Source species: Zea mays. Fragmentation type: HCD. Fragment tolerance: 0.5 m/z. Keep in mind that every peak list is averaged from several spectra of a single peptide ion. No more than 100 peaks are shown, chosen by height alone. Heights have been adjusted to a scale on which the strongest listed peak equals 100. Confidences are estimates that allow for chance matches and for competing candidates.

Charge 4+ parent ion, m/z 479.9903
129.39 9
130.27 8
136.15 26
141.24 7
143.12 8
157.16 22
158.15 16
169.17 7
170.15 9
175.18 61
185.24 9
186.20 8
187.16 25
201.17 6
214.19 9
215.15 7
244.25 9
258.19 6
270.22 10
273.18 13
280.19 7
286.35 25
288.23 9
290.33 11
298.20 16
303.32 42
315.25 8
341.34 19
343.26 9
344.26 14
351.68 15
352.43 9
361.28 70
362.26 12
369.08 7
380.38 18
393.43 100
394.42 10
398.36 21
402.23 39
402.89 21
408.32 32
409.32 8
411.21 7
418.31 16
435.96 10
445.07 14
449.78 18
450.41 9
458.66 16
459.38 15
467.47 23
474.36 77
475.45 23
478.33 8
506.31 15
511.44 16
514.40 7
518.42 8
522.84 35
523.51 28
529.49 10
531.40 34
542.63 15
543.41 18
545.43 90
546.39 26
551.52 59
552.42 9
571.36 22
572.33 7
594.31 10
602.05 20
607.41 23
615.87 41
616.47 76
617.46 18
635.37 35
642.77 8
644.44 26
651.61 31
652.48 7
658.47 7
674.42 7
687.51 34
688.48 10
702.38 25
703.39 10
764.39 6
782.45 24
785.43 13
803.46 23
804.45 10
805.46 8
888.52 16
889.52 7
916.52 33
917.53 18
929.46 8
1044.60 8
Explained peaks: y1 +R at 175.18 | y2 +D at 290.33 | y3 +A at 361.28 | y4 +L at 474.36 | y5 +A at 545.43 | y6 +A at 616.47 | y7 +A at 687.51 | b2 +RG at 214.19 | b4 +GH at 408.32 | b5 +Y at 571.36 | b5++ at 286.35 | b6 +M at 702.38 | b7 +T at 803.46 | b7++ at 402.23 | b8 +L at 916.52 | b9 +Q at 1044.60 | b9++ at 522.84 | b10++ +G at 551.52 | b11++ +E at 615.87 | b12++ +A at 651.61 | y1-H2O at 157.16 | b7-H2O at 785.43 | a8 at 888.52 | y2-NH3 or y5++ at 273.18 | y3-NH3 or y7++ at 344.26 | immonium Y at 136.15 | y3 isotope at 362.26 | b4 isotope at 409.32 | y4 isotope at 475.45 | y5 isotope at 546.39 | b5 isotope at 572.33 | y6 isotope at 617.46 | y7 isotope at 688.48 | b6 isotope at 703.39 | b7 isotope at 804.45 | b8 isotope at 917.53
ID: RGGHYMTLQGEAAALADR
Match probability: 0.99
Modified residues: none | Elemental formula: C80H129N27O26S | Bonds covered: 15 of 17 | Order not fixed by the main ion series: R1-G2, G3-H4